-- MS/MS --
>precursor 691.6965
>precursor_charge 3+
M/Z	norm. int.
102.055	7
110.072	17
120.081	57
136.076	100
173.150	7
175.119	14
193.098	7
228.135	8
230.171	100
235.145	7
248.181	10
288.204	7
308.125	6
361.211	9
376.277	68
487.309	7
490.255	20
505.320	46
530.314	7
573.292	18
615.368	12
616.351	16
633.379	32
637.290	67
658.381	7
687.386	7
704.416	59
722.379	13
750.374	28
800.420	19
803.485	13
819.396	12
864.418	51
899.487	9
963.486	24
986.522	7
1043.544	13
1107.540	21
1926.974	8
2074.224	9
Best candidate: (tmt)-MEM(ox)INVSGYVAQEK(tmt)
Conf.: very strong
Calculated mass: 2072.0688 Da | Precursor mass error: -0.5 ppm | Explained intensity: 82% | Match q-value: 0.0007 | Precursor neutral mass: 2072.068 Da
Peak annotations: 376.277 y1; 505.320 y2; 633.379 y3; 704.416 y4; 803.485 y5; 361.211 b1; 490.255 b2; 637.290 b3; 750.374 b4; 864.418 b5; 963.486 b6; 1107.540 b8; 487.309 y2-H2O; 615.368 y3-H2O; 616.351 y3-NH3; 687.386 y4-NH3; 573.292 b3-CH4SO; 800.420 b5-CH4SO; 899.487 b6-CH4SO; 986.522 b7-CH4SO; 1043.544 b8-CH4SO; 722.379 a4; 228.135 IN internal; 308.125 SGY internal; 102.055 immonium E; 136.076 immonium Y; 230.171 cleaved tag

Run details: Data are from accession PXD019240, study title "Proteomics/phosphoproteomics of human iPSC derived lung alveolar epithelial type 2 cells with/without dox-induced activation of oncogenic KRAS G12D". Sample organism: Homo sapiens. Sample details: strain: iPSC line with NKX2-1 GFP and SFTPC tdTomato reporters; material: iPSC-derived alveolar epithelial type 2 cells; genotype: doxycycline-inducible KRAS G12D in AAVS1; extract: whole proteome; tmt mix: doxycycline vs vehicle. Proteins were digested with trypsin. Instrument: Q Exactive HF-X. Fragment peaks have been charge-reduced to 1+ wherever their charge could be determined.